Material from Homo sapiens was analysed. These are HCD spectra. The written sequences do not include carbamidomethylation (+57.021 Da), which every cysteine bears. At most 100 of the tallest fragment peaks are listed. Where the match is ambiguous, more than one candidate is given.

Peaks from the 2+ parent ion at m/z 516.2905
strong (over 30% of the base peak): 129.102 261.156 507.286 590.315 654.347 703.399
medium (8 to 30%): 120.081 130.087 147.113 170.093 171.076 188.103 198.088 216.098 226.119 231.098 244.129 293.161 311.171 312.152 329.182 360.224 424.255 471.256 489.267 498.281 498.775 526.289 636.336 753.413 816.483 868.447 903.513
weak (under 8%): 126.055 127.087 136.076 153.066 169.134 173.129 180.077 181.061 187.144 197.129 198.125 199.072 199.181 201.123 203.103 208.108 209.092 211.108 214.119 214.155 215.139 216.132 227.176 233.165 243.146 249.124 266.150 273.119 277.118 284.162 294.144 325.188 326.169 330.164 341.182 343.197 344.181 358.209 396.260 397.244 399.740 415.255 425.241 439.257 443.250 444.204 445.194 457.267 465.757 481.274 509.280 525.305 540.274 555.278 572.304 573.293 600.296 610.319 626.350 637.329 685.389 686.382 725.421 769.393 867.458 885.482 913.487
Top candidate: QSLLTEVNK [firm]
Mods: none
Elemental formula: C44H78N12O16
Monoisotopic mass: 1030.5659 Da
Explained intensity: 77%
Cleavages seen: 8 of 8
Fragment ions:
- 147.113: y1+
- 261.156: y2+
- 360.224: y3+
- 489.267: y4+
- 590.315: y5+
- 703.399: y6+
- 816.483: y7+
- 903.513: y8+
- 216.098: b2+
- 329.182: b3+
- 129.102: y1-H2O+
- 130.087: y1-NH3+
- 243.146: y2-H2O+
- 244.129: y2-NH3+
- 343.197: y3-NH3+
- 471.256: y4-H2O+
- 572.304: y5-H2O+
- 573.293: y5-NH3+
- 685.389: y6-H2O+
- 399.740: y7-H2O++
- 198.088: b2-H2O+
- 199.072: b2-NH3+
- 311.171: b3-H2O+
- 312.152: b3-NH3+
- 424.255: b4-H2O+
- 425.241: b4-NH3+
- 525.305: b5-H2O+
- 526.289: b5-NH3+
- 654.347: b6-H2O+
- 753.413: b7-H2O+
- 867.458: b8-H2O+
- 868.447: b8-NH3+
- 188.103: a2+
- 507.286: precursor-H2O++
- 173.129: int. SL-CO
- 187.144: int. LT-CO
- 197.129: int. LT-H2O
- 199.181: int. LL-CO
- 201.123: int. SL
- 203.103: int. TE-CO
- 214.119: int. VN
- 215.139: int. LT
- 227.176: int. LL
- 231.098: int. TE
- 326.169: int. LTE-H2O
- 330.164: int. TEV
- 344.181: int. LTE
- 415.255: int. SLLT
- 443.250: int. LTEV
- 457.267: int. LLTE